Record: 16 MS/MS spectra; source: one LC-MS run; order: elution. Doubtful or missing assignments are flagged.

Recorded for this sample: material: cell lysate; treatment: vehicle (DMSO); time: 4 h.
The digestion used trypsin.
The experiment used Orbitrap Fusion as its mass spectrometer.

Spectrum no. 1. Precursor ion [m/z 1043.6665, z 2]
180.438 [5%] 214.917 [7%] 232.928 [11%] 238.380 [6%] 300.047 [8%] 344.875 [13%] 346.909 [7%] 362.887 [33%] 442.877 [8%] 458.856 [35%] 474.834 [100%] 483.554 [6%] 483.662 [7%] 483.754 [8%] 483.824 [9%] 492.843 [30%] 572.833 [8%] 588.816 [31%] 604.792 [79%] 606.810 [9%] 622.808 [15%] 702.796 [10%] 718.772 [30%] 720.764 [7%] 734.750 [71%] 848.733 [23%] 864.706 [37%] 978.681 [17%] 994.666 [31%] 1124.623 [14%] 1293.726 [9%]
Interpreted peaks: no assignments
Putative peptide: no reliable match

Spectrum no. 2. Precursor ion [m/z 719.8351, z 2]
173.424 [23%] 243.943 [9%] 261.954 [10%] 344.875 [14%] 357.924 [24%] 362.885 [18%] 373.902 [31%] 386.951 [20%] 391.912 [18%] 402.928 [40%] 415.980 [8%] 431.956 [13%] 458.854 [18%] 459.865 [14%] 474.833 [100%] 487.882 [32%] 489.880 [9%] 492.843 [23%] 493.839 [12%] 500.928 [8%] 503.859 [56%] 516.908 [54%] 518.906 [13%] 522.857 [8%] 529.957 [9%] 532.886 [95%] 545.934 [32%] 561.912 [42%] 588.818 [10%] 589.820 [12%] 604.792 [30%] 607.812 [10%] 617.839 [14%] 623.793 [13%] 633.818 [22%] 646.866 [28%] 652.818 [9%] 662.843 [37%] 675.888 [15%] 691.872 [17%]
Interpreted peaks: no assignments
Putative peptide: unknown

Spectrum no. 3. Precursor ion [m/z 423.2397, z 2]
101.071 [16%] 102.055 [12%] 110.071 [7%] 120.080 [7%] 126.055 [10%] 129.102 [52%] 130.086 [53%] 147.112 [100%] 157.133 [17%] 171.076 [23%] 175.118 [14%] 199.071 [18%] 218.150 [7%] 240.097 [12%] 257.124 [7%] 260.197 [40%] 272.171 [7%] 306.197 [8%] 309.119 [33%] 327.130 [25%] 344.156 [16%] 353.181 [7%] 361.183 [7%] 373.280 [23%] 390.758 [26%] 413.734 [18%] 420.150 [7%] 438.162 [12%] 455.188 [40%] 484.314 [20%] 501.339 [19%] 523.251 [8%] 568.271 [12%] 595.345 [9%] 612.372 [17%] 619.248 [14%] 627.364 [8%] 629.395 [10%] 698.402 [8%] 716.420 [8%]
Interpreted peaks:
101.07: immonium Q
102.06: a1+
129.10: y1-H2O+
130.09: y1-NH3+
147.11: y1+
199.07: b2-H2O+
257.12: int QQ
260.20: y2+
327.13: b3-H2O+
344.16: int SQQ
373.28: y3+
455.19: b4-H2O+
484.31: y4-NH3+
501.34: y4+
568.27: b5-H2O+
612.37: y5-NH3+
629.40: y5+
Putative peptide: ESQQLIK (0.98)
Chemical formula: C36H64N10O13; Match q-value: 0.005; Protein match: ATP synthase subunit delta (atpH, A0ABV1DEA0); Organism: Enterocloster hominis; Order not fixed by the main ion series: E1-S2

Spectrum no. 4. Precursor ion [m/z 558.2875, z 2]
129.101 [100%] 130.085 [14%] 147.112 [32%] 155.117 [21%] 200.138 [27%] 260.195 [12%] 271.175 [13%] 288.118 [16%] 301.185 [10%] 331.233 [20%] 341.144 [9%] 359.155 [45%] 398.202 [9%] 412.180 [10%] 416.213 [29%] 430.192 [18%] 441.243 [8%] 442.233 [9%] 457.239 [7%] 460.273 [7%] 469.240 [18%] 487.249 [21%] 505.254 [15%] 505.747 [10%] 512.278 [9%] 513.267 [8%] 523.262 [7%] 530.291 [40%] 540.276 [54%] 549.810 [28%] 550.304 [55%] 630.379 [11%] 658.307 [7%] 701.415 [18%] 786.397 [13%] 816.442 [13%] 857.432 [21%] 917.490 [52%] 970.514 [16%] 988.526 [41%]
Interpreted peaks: no assignments
Putative peptide: unidentified
Part of the spectrum fits: KATDAAVEAIK (2+, m/z 558.82): y1+ 147.11, b2+ 200.14, y2+ 260.20, b3+ 301.19, y3+ 331.23, b4+ 416.21, y4+ 460.27, b5+ 487.25, y6+ 630.38, y7+ 701.42, b8+ 786.40, y8+ 816.44, b9+ 857.43, y9+ 917.49, b10+ 970.51, y10+ 988.53

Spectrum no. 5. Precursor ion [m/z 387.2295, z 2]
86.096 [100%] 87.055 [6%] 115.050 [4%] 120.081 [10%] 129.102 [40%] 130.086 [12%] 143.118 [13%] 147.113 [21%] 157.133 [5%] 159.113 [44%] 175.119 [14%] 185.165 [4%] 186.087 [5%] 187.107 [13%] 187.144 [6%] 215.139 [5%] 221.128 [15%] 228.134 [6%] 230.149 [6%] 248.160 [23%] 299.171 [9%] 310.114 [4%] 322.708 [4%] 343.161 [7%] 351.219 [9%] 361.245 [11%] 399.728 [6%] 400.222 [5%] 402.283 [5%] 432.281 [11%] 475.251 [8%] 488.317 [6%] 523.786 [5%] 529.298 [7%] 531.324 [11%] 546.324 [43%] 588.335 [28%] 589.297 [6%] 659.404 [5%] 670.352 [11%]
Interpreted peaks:
86.10: immonium L/I
87.06: a2+
115.05: b2+
129.10: y1-H2O+
130.09: y1-NH3+
147.11: y1+
186.09: int NA
187.14: int LT-CO
215.14: int LT
228.13: b3+
230.15: y2-H2O+
248.16: y2+
299.17: int INA
361.25: y3+
400.22: int NALT
432.28: y4+
529.30: y5-NH3+
546.32: y5+
659.40: y6+
Putative peptide: GGINALTK (0.95)
Chemical formula: C33H60N10O11; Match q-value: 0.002; Order not fixed by the main ion series: none

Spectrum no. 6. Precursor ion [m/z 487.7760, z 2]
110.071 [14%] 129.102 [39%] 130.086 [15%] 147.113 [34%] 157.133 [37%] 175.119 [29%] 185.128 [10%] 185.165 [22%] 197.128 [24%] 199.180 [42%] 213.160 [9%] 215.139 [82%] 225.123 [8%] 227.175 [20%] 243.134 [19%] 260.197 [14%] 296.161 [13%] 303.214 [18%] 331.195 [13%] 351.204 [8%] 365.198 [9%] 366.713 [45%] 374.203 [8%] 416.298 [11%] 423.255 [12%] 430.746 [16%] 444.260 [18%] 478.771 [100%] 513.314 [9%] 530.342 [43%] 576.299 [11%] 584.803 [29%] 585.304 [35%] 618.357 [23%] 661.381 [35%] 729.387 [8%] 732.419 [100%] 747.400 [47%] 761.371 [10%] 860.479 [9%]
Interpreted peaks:
157.13: int IA-CO
175.12: y1+
185.13: int IA
215.14: a2+
225.12: b2-H2O+
243.13: b2+
296.16: b3-H2O+
303.21: y2+
331.20: y5++
366.71: y6++
416.30: y3+
423.26: y7++
478.77: precursor-H2O++
513.31: y4-NH3+
530.34: y4+
661.38: y5+
732.42: y6+
Putative peptide: EIAMNIKR (0.98)
Chemical formula: C41H75N13O12S; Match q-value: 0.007; Order not fixed by the main ion series: none

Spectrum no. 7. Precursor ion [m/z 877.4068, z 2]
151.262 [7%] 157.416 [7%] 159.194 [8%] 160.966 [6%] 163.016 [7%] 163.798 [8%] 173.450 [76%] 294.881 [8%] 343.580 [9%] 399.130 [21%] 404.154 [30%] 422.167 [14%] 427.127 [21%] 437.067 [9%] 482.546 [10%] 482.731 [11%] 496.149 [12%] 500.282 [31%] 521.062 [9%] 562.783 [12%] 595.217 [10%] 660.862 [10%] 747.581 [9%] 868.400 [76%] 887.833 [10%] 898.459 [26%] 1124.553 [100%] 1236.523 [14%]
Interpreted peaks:
427.13: b4-NH3+
500.28: y5+
562.78: y11++
868.40: precursor-H2O++
898.46: y9+
1124.55: y11+
1236.52: b12-H2O+
Putative peptide: QPGC[+58.0055]SVPEPTAEPAGQK (0.60)

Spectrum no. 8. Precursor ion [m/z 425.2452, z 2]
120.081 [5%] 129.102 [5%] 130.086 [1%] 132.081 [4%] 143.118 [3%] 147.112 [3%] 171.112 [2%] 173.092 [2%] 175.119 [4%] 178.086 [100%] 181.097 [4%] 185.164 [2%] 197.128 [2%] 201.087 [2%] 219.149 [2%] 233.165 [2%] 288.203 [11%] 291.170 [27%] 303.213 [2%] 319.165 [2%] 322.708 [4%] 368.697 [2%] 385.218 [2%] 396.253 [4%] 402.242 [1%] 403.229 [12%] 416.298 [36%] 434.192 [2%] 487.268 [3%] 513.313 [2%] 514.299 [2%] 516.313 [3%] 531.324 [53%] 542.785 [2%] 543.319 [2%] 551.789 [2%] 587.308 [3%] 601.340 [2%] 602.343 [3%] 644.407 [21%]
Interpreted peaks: no assignments
Putative peptide: none found

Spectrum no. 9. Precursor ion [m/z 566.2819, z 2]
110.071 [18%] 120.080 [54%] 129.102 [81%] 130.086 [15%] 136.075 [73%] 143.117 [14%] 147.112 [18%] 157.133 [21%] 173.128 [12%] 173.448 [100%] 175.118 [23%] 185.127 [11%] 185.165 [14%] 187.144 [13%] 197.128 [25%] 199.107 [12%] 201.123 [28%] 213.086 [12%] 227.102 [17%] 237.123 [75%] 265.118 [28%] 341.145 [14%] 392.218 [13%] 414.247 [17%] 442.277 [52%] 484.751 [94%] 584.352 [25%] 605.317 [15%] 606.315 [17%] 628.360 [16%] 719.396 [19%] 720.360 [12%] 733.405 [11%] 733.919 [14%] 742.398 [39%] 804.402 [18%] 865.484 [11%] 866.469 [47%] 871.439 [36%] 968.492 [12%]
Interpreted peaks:
136.08: immonium Y
175.12: y1+
341.15: int PEN
442.28: y4+
484.75: y8++
628.36: y5+
742.40: y6+
871.44: y7+
968.49: y8+
Putative peptide: YPENWPGLR (0.98)
Chemical formula: C53H74N14O14; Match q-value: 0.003; Protein match: Class II fructose-1,6-bisphosphate aldolase (fba, A0ABV1D1U6); Organism: Enterocloster hominis; Order not fixed by the main ion series: P6-L8

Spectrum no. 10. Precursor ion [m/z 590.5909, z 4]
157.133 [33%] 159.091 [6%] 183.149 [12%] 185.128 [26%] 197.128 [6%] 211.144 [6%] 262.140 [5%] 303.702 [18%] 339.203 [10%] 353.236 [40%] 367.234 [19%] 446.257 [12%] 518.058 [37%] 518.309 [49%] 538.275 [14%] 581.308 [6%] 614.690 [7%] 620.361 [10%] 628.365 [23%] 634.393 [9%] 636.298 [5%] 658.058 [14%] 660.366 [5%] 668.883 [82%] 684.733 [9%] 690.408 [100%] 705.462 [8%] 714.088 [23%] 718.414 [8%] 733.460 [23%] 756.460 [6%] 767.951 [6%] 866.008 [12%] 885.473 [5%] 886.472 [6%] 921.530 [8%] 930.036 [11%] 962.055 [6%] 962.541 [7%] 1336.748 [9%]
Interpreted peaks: no assignments
Putative peptide: no confident match

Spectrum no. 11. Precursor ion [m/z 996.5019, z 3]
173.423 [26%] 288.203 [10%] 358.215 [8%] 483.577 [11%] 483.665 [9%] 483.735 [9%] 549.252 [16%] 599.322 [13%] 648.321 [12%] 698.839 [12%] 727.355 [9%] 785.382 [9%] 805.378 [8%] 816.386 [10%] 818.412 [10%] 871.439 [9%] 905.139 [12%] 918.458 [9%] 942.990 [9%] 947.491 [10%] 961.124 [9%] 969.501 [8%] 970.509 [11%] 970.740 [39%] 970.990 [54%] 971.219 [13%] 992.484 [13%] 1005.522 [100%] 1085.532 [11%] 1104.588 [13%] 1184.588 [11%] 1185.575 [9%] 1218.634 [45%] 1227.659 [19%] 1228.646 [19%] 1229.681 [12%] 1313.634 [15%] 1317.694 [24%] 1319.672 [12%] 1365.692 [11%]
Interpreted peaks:
358.22: int PLF
483.74: b11-H2O++
549.25: y5+
648.32: y6+
698.84: b15-H2O++
727.36: b16-H2O++
816.39: b9+
942.99: y18-H2O++
1005.52: y9+
1085.53: b12+
1104.59: y10+
1184.59: b13+
1218.63: y11+
1313.63: b14+
1317.69: y12+
Putative peptide: GDTATGANKPATVETGAQVNVPLFVETGDK (0.90)
Chemical formula: C128H207N35O47; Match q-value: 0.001; Protein match: Elongation factor P (efp, C0D2Z5); Organism: [Clostridium] asparagiforme; Order not fixed by the main ion series: G1-K9, P10-T12, T15-Q18, P22-F24, E26-K30

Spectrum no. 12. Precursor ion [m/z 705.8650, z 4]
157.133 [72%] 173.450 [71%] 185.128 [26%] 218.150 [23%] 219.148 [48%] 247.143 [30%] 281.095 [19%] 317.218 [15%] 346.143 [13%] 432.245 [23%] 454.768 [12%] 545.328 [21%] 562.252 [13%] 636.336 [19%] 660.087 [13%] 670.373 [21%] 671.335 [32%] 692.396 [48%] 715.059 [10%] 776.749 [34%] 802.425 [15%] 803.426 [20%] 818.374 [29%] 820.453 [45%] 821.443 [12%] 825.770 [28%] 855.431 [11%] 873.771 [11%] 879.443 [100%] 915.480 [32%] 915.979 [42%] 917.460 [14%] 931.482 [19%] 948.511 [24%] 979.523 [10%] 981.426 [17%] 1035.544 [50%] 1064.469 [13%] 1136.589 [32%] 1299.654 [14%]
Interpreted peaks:
157.13: a2+
185.13: b2+
218.15: y2+
346.14: b3+
454.77: y8++
776.75: y20+++
802.43: y13++
825.77: y21+++
879.44: y22+++
915.48: y15++
915.98: y15++ isotope
979.52: y16++
Putative peptide: AIC[+58.0055]FGEALKPEFKEYQHQVVLNAK (0.90)
Probably mixed in: VFEGEAGQYTSQQFLDVAK (3+, m/z 706.34): b2+ 247.14, y3+ 317.22, y4+ 432.25, y5+ 545.33, b5+ 562.25, y6+ 692.40, y7+ 820.45, y8+ 948.51, b9+ 981.43, y9+ 1035.54, y10+ 1136.59, y11+ 1299.65

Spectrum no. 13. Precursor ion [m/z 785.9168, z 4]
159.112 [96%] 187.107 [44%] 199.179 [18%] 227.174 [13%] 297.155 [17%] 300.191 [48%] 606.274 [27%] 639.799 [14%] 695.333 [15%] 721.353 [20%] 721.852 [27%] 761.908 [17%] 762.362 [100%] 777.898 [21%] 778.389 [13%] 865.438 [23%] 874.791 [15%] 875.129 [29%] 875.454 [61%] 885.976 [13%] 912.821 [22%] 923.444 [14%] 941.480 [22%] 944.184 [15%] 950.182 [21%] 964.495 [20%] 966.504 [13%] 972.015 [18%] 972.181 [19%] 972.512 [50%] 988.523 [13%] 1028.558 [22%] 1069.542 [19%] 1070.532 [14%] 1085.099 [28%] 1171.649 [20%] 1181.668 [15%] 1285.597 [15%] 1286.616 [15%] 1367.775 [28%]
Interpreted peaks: no assignments
Putative peptide: unassigned

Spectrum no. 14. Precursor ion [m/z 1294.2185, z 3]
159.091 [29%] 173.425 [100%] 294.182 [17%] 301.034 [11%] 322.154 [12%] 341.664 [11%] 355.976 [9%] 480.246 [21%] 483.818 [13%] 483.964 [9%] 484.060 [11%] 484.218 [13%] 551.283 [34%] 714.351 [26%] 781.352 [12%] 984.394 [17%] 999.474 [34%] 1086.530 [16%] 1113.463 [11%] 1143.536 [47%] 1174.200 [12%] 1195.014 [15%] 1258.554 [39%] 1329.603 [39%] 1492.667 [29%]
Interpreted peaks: no assignments
Putative peptide: no peptide assigned

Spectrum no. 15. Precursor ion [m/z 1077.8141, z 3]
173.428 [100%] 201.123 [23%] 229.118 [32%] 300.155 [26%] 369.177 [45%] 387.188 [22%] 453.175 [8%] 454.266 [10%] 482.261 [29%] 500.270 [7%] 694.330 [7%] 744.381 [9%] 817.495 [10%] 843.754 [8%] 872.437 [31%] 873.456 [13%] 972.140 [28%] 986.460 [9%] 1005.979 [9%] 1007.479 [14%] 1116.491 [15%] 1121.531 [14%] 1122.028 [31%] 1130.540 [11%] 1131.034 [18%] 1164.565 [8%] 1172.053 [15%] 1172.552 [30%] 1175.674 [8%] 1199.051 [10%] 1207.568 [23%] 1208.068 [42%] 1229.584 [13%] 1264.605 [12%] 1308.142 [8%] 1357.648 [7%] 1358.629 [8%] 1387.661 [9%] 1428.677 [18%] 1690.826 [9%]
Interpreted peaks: no assignments
Putative peptide: no reliable match

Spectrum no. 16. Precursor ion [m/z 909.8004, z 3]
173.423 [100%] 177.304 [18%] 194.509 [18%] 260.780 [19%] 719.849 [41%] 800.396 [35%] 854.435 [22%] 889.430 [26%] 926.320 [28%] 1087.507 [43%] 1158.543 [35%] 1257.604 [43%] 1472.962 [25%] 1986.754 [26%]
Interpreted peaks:
800.40: y6+
1087.51: y9+
1158.54: y10+
1257.60: y11+
Putative peptide: VIVSGGAPELFDVSVVADTAFYSLDR (0.60)